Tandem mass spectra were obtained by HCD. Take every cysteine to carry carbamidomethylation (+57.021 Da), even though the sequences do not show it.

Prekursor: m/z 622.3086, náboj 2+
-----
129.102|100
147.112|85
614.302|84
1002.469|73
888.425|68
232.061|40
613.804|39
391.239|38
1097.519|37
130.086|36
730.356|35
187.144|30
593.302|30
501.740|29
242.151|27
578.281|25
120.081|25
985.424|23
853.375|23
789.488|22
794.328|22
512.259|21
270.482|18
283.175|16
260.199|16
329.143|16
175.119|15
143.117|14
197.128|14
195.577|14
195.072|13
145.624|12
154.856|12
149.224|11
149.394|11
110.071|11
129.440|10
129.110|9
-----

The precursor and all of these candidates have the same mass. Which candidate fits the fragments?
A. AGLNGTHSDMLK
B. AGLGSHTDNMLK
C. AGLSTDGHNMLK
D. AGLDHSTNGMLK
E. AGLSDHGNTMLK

A (AGLNGTHSDMLK). Compare the matched b and y ions: 11 for A, 8 for B, 8 for C, 8 for D and 8 for E.

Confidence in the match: 99%
Identified fragments: 110.071 -> Imm-H | 129.102 -> y1-H2O | 130.086 -> y1-NH3 | 147.112 -> y1 | 242.151 -> b3 | 260.199 -> y2 | 391.239 -> y3 | 501.740 -> y9 2+ | 578.281 -> y11-NH3 2+ | 593.302 -> y5 | 613.804 -> parent-NH3 2+ | 730.356 -> y6 | 853.375 -> b9 | 888.425 -> y8 | 1002.469 -> y9 | 1097.519 -> b11